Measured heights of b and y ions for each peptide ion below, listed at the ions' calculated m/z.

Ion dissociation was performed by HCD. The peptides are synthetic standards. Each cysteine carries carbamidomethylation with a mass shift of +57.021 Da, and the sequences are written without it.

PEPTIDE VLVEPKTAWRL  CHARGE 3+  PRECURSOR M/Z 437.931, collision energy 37
* 132.1019/570 y1
* 213.1598/366 b2
* 288.2030/225 y2
* 436.2610/467 y7^2
* 646.3671/999 y5
* 774.4621/303 y6
* 871.5148/902 y7

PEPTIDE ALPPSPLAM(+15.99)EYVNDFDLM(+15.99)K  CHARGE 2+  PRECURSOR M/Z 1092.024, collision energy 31
* 147.1128/54 y1
* 185.1284/35 b2
* 282.1812/32 b3
* 294.1482/150 y2
* 407.2323/100 y3
* 466.2660/10 b5
* 522.2592/49 y4
* 563.3188/69 b6
* 669.3276/87 y5
* 784.3546/10 y6
* 859.3942/83 y14^2
* 898.3975/58 y7
* 902.9102/15 y15^2
* 951.4366/34 y16^2
* 997.4659/35 y8
* 999.9630/999 y17^2
* 1160.5293/42 y9
* 1289.5718/33 y10
* 1436.6072/16 y11
* 1507.6443/28 y12
* 1717.7811/18 y14

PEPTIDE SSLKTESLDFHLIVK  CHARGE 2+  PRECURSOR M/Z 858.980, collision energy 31
* 147.1128/340 y1
* 246.1812/183 y2
* 359.2653/216 y3
* 416.2504/189 b4
* 472.3493/167 y4
* 517.2980/188 b5
* 609.4083/148 y5
* 623.3091/810 b11^2
* 646.3406/125 b6
* 679.8512/715 b12^2
* 715.4061/350 y12^2
* 736.3932/369 b13^2
* 756.4767/225 y6
* 771.9481/207 y13^2
* 785.9274/331 b14^2
* 846.4567/131 b8
* 871.5036/217 y7
* 961.4836/231 b9
* 984.5877/148 y8
* 1071.6198/301 y9
* 1108.5521/100 b10
* 1200.6624/315 y10
* 1301.7100/999 y11
* 1429.8049/133 y12
* 1471.7792/118 b13
* 1570.8475/111 b14

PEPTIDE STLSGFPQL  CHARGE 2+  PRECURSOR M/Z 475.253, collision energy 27
* 132.1019/519 y1
* 189.0870/219 b2
* 357.2133/393 y3
* 593.2930/999 b6
* 690.3457/163 b7
* 761.4192/134 y7
* 818.4043/171 b8

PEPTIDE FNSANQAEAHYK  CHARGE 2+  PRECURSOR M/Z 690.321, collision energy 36
* 147.1128/206 y1
* 262.1186/999 b2
* 310.1761/563 y2
* 349.1506/302 b3
* 447.2350/674 y3
* 518.2722/661 y4
* 647.3148/475 y5
* 718.3519/728 y6
* 846.4105/227 y7
* 960.4534/456 y8
* 1031.4905/290 y9
* 1118.5225/384 y10

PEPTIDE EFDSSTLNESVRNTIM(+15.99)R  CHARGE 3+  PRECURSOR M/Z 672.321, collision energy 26
* 175.1190/18 y1
* 277.1183/109 b2
* 392.1452/30 b3
* 403.7187/33 y6^2
* 435.2384/9 y3
* 453.2529/22 y7^2
* 479.1772/14 b4
* 496.7689/107 y8^2
* 536.2861/18 y4
* 561.2902/110 y9^2
* 618.3117/583 y10^2
* 650.3290/14 y5
* 674.8537/585 y11^2
* 725.3776/963 y12^2
* 768.8936/961 y13^2
* 812.4096/687 y14^2
* 869.9230/999 y15^2
* 943.4573/45 y16^2

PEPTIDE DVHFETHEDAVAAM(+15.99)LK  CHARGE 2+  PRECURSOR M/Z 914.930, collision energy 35
* 147.1128/175 y1
* 260.1969/243 y2
* 352.1616/999 b3
* 407.2323/141 y3
* 478.2694/94 y4
* 498.2145/38 b8^2
* 499.2299/179 b4
* 549.3065/118 y5
* 550.7739/40 y10^2
* 555.7280/273 b9^2
* 591.2465/671 b10^2
* 628.2725/202 b5
* 640.7808/293 b11^2
* 676.2993/336 b12^2
* 711.8179/79 b13^2
* 729.3203/120 b6
* 785.3356/35 b14^2
* 807.8827/78 y14^2
* 866.3792/59 b7
* 963.4816/54 y9
* 995.4218/77 b8
* 1100.5405/85 y10
* 1110.4487/123 b9
* 1181.4858/132 b10
* 1280.5542/90 b11
* 1351.5913/50 b12

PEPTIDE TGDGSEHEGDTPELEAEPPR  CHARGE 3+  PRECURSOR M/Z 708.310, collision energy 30
* 159.0764/121 b2
* 175.1190/134 y1
* 185.1159/36 y3^2
* 272.1717/64 y2
* 274.1034/87 b3
* 331.1248/20 b4
* 369.2245/999 y3
* 493.1783/34 b10^2
* 498.2671/277 y4
* 519.2667/264 y9^2
* 543.7021/54 b11^2
* 569.3042/735 y5
* 592.2285/52 b12^2
* 656.7498/234 b13^2
* 684.2584/67 b7
* 698.3468/683 y6
* 713.2919/89 b14^2
* 777.8132/78 b15^2
* 788.8655/26 y14^2
* 811.4308/374 y7
* 813.3010/84 b8
* 940.4734/165 y8
* 982.9271/32 y18^2
* 985.3494/169 b10
* 1037.5262/145 y9
* 1086.3971/387 b11
* 1312.4924/212 b13
* 1425.5764/32 b14

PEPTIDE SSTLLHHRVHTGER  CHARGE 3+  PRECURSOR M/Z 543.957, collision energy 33
* 175.0713/97 b2
* 175.1190/260 y1
* 276.1190/72 b3
* 361.1830/42 y3
* 389.2031/61 b4
* 427.7332/76 y7^2
* 462.2307/76 y4
* 496.2627/482 y8^2
* 564.7921/999 y9^2
* 599.2896/116 y5
* 621.3342/718 y10^2
* 677.8762/352 y11^2
* 698.3580/131 y6
* 728.4000/604 y12^2

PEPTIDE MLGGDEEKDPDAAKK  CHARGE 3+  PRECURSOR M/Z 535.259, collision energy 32
* 147.1128/94 y1
* 245.1318/144 b2
* 275.2078/65 y2
* 302.1533/19 b3
* 315.1845/36 y6^2
* 346.2449/24 y3
* 417.2820/89 y4
* 501.2667/26 y9^2
* 532.3090/12 y5
* 565.7880/50 y10^2
* 623.3015/30 y11^2
* 629.3617/279 y6
* 651.8123/44 y12^2
* 680.3230/999 y13^2
* 732.2869/37 b7
* 736.8650/448 y14^2
* 744.3887/55 y7
* 872.4836/41 y8
* 975.4088/16 b9
* 1001.5262/22 y9

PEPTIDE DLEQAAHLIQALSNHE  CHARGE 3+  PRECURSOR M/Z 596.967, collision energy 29
* 148.0604/37 y1
* 229.1183/683 b2
* 285.1194/127 y2
* 300.1428/36 y5^2
* 335.6614/17 y6^2
* 358.1609/149 b3
* 383.1799/59 b7^2
* 399.1623/82 y3
* 399.6907/45 y7^2
* 439.7220/70 b8^2
* 456.2327/19 y8^2
* 486.1943/383 y4
* 496.2640/64 b9^2
* 557.2566/35 b5
* 560.2933/121 b10^2
* 581.3042/142 y10^2
* 595.8118/82 b11^2
* 599.2784/254 y5
* 616.8228/146 y11^2
* 628.2937/17 b6
* 652.3413/316 y12^2
* 652.3539/316 b12^2
* 670.3155/374 y6
* 716.3706/403 y13^2
* 765.3526/88 b7
* 780.8919/999 y14^2
* 798.3741/257 y7
* 878.4366/222 b8
* 911.4581/99 y8
* 991.5208/145 b9
* 1024.5422/66 y9
* 1119.5793/19 b10
* 1161.6011/25 y10
* 1190.6165/31 b11
* 1232.6382/9 y11